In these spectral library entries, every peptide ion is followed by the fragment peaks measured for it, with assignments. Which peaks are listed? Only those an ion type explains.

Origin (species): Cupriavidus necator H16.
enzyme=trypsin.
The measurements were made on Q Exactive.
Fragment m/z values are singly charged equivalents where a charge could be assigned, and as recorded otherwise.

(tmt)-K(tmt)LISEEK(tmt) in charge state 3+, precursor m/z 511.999
230.17	68	whole tag
376.28	48	y1
559.44	9	a1
587.43	13	b1
672.52	15	a2
700.52	18	b2
721.39	12	y4
785.60	10	a3
813.60	8	b3
1533.99	100	prec
ID confidence: good